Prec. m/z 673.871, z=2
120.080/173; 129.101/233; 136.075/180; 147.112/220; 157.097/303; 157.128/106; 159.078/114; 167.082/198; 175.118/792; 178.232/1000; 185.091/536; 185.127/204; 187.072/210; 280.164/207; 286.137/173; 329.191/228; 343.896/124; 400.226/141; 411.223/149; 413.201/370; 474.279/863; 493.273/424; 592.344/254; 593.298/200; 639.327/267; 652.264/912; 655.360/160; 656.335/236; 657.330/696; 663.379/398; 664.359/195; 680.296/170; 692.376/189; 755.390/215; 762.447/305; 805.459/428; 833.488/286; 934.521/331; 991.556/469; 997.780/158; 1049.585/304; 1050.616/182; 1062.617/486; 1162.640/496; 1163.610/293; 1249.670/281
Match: PSLDTAVAVFQAK (0.99)
Chemical formula: C61H99N15O19
Theoretical neutral mass: 1345.7242 Da
Measured neutral mass: 1345.727 Da
Stretches of unproven order: L3-D4, F10-A12
Interpreted peaks: imm(F) (120.080) | y1-H2O (129.101) | y1 (147.112) | a2 (157.097) | b2-H2O (167.082) | b2 (185.091) | b3-H2O (280.164) | b4 (413.201) | y4 (493.273) | y5 (592.344) | y6 (663.379) | b8 (755.390) | y7 (762.447) | y8 (833.488) | y11 (1162.640) | y12 (1249.670)

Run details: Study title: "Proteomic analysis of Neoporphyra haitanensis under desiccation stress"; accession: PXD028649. Species: Pyropia haitanensis. Enzymatic digestion was performed using trypsin. Acquired on Orbitrap Fusion Lumos with HCD.